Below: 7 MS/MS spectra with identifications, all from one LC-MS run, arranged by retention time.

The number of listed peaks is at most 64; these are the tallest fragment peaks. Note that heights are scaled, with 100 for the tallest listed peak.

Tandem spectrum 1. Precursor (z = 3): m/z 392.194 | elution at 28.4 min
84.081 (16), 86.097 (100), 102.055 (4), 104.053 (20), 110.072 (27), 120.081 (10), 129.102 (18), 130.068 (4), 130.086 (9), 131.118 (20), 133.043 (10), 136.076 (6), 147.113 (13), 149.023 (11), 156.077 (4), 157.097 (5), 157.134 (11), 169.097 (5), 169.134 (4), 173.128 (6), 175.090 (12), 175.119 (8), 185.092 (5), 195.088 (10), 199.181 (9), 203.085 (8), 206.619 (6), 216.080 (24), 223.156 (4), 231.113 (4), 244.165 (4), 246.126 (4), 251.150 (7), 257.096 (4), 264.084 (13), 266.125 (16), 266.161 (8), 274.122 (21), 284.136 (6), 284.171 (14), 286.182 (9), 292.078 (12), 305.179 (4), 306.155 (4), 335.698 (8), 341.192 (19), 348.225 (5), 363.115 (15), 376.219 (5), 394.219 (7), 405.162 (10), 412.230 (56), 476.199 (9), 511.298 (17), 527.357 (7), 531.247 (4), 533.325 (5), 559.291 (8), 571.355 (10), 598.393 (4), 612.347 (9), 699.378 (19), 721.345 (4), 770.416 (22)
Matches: {"LC(+57.02)MASTVAGHK": "99%"}
Peak assignments: imm. K-NH3 84.081, imm. L/I 86.097, imm. M 104.053, imm. H 110.072, y1-H2O 129.102, y1-NH3 130.086, imm. C(cam) 133.043, y1 147.113, MA-CO internal 175.090, GH internal 195.088, MA internal 203.085, y4++ 206.619, a2 246.126, C(+57.02)M-CO internal 264.084, AGH internal 266.125, y2-H2O 266.161, b2 274.122, y2 284.171, C(+57.02)M internal 292.078, y3 341.192, C(+57.02)MA internal 363.115, y4-H2O 394.219, b3 405.162, y4 412.230, b4 476.199, y5 511.298, y10++ 531.247, y6 612.347, y7 699.378, y8 770.416

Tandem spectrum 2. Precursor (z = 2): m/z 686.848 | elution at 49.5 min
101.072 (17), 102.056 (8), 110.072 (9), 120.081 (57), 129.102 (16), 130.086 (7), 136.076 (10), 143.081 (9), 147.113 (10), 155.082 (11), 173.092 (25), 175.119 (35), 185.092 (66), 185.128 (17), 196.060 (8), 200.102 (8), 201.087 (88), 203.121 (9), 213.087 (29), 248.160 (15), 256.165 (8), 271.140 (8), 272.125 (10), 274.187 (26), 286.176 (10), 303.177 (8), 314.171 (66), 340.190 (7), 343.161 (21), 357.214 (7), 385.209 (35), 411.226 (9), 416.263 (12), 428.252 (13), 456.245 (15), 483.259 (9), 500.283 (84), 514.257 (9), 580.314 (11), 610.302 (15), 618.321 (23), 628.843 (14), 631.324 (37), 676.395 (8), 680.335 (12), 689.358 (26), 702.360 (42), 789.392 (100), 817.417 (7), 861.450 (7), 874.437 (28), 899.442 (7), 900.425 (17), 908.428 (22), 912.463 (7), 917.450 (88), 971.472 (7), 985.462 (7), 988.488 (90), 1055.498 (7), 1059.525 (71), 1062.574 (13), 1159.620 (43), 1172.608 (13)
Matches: {"AEIAAQSAMPEVR": "99%"}
Peak assignments: imm. Q 101.072, imm. E 102.056, AA internal 143.081, a2 173.092, y1 175.119, IA internal 185.128, AQ internal 200.102, b2 201.087, IAA internal 256.165, AAQ internal 271.140, y2 274.187, a3 286.176, b3 314.171, a4 357.214, b4 385.209, a5 428.252, b5 456.245, y4-NH3 483.259, y4 500.283, y5 631.324, y6 702.360, y7 789.392, y8-H2O 899.442, y8-NH3 900.425, y8 917.450, y9 988.488, y10 1059.525, y11 1172.608

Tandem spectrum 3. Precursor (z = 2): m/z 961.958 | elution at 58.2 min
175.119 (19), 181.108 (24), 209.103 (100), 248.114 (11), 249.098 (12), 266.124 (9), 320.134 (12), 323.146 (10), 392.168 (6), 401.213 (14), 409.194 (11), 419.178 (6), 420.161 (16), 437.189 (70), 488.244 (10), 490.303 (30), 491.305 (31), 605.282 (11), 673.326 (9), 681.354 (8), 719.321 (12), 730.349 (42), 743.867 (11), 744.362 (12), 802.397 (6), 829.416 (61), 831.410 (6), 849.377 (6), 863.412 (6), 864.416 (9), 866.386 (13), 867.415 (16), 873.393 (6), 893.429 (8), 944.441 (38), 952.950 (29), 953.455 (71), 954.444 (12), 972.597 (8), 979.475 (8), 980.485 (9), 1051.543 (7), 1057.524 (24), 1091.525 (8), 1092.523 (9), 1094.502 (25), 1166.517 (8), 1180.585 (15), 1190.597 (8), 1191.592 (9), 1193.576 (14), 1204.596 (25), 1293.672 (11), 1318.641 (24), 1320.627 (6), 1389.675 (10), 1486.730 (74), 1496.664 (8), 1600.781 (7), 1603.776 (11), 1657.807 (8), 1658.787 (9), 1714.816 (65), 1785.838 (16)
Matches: {"HAGGNPANFLDVGGGASPER": "99%"}
Peak assignments: y1 175.119, a2 181.108, b2 209.103, b3-H2O 248.114, b3 266.124, b4 323.146, y3 401.213, a5 409.194, b5-H2O 419.178, b5-NH3 420.161, b5 437.189, y4 488.244, b7 605.282, y7 673.326, b8 719.321, y8 730.349, y15++ 743.867, y9 829.416, b9 866.386, y19++ 893.429, y10 944.441, precursor-H2O++ 952.950, precursor-NH3++ 953.455, b10 979.475, b10 M+1 980.485, y11 1057.524, b11 1094.502, b12 1193.576, y12 1204.596, y13 1318.641, y14 1389.675, y15 1486.730, y16 1600.781, y17 1657.807, y18 1714.816, y19 1785.838

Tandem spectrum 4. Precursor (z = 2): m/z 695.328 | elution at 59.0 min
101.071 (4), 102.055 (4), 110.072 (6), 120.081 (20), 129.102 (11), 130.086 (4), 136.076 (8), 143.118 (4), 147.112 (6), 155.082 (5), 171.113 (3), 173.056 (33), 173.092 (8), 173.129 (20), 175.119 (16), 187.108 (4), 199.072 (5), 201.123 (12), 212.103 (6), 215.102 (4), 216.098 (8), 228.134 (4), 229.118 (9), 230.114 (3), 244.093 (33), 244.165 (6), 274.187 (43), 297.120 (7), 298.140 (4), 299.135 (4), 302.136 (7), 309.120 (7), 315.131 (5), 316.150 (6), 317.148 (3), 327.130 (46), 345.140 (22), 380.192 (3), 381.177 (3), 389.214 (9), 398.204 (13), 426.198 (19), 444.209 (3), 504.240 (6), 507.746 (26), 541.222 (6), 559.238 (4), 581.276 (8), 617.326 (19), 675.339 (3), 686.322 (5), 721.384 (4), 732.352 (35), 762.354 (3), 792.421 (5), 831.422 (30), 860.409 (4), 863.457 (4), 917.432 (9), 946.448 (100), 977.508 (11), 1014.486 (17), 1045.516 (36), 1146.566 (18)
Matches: {"DGATVDVDIDDVR": "99%"}
Peak assignments: AT-H2O internal 155.082, b2 173.056, AT internal 173.092, TV-CO internal 173.129, y1 175.119, VD-CO internal 187.108, TV internal 201.123, GAT-H2O internal 212.103, VD internal 215.102, a3 216.098, DI internal 229.118, GAT internal 230.114, b3 244.093, y2 274.187, TVD-H2O internal 298.140, TVD internal 316.150, a4 317.148, b4-H2O 327.130, b4 345.140, y3 389.214, b5-H2O 426.198, b5 444.209, y4 504.240, b6-H2O 541.222, b6 559.238, y5 617.326, precursor-H2O++ 686.322, y6 732.352, y7 831.422, y8 946.448, y9 1045.516, y10 1146.566

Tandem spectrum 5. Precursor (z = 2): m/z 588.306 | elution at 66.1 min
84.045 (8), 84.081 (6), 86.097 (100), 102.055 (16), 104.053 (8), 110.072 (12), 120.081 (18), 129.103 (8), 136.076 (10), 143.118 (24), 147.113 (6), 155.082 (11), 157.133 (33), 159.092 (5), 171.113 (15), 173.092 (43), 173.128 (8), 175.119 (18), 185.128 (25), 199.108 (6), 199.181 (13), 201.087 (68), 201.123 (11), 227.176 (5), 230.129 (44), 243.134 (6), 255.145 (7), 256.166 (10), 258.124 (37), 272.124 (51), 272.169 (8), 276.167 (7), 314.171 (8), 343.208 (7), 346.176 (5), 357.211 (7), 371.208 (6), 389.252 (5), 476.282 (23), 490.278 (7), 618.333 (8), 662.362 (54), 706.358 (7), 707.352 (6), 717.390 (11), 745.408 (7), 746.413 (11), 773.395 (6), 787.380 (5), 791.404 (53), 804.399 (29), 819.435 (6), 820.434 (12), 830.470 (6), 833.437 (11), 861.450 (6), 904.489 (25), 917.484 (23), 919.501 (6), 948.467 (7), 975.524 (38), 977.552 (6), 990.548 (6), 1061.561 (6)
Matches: {"AEALEWSITR": "99%"}
Peak assignments: imm. E-H2O 84.045, imm. L/I 86.097, imm. E 102.055, AL-CO internal 157.133, imm. W 159.092, a2 173.092, SI-CO internal 173.128, y1 175.119, AL internal 185.128, b2 201.087, SI internal 201.123, LE internal 243.134, b3 272.124, y2 276.167, EAL internal 314.171, y3 389.252, y4 476.282, y5 662.362, y6-H2O 773.395, y6 791.404, y7 904.489, y8 975.524

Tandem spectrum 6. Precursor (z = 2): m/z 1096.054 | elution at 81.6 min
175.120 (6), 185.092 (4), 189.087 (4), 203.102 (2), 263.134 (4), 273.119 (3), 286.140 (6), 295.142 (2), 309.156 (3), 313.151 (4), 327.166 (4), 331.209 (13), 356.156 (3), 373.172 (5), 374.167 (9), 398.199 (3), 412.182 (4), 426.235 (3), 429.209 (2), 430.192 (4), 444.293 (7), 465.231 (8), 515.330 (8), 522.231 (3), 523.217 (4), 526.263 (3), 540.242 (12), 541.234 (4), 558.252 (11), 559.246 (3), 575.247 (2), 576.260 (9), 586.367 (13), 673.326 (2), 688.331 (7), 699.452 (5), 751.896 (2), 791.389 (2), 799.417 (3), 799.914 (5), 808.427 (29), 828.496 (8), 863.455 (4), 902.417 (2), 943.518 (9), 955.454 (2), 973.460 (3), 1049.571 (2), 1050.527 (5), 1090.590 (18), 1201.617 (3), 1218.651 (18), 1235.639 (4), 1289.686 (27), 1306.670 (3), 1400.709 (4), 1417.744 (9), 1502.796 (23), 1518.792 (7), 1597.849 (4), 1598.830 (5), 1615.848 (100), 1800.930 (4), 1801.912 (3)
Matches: {"TTTSGQPTQAQFDEIAALGVR": "99%"}
Peak assignments: y1 175.120, b2-H2O 185.092, TS internal 189.087, b2 203.102, SGQ internal 273.119, b3-H2O 286.140, QPT-H2O internal 309.156, QPT internal 327.166, y3 331.209, b4-H2O 373.172, TSGQ internal 374.167, TQAQ internal 429.209, b5-H2O 430.192, y4 444.293, y5 515.330, PTQAQ internal 526.263, b6-H2O 558.252, b6 576.260, y6 586.367, y7 699.452, y15-H2O++ 799.417, y15-NH3++ 799.914, y15++ 808.427, y8 828.496, y16-H2O++ 863.455, b9 902.417, y9 943.518, b10-H2O 955.454, b10 973.460, y10 1090.590, y11-NH3 1201.617, y11 1218.651, y12 1289.686, y13-NH3 1400.709, y13 1417.744, y14 1518.792, y15-H2O 1597.849, y15-NH3 1598.830, y15 1615.848, y17 1800.930

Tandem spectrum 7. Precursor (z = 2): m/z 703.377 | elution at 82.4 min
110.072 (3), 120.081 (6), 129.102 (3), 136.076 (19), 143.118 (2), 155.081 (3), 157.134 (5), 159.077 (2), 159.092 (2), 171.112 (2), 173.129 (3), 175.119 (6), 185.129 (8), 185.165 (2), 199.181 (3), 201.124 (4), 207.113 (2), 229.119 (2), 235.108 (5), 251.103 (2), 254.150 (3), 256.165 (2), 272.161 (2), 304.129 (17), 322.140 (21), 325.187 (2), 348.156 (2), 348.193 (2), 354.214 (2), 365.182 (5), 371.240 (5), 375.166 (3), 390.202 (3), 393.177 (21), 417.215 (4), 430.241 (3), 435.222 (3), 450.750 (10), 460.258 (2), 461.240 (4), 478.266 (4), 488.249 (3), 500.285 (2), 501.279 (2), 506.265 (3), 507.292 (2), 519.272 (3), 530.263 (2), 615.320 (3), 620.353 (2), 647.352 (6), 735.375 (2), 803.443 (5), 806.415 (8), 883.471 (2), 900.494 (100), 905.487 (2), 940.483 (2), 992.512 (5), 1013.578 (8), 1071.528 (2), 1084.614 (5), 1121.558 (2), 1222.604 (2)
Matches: {"ASYALPGVFEPVR": "99%"}
Peak assignments: imm. F 120.081, imm. Y 136.076, PG internal 155.081, b2 159.077, y1 175.119, YA-CO internal 207.113, YA internal 235.108, SY internal 251.103, PGV internal 254.150, b3-H2O 304.129, b3 322.140, YAL internal 348.193, y3-NH3 354.214, a4 365.182, y3 371.240, b4-H2O 375.166, b4 393.177, SYAL internal 435.222, y8++ 450.750, a5 478.266, b5-H2O 488.249, y4 500.285, b5 506.265, y9++ 507.292, PGVFE internal 530.263, y5 647.352, y7 803.443, y8-NH3 883.471, y8 900.494, y9 1013.578, y10 1084.614
Likely interfering peptide: IATESVADFLAGGR, charge 2, m/z 703.87; its peaks: b2 185.129, y6 620.353, y7 735.375, y8 806.415, y9 905.487, y10 992.512, y11 1121.558, y12 1222.604

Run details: Sample origin: Methylocystis hydrogenophila. The enzyme used for digestion was trypsin. Instrument: Q Exactive.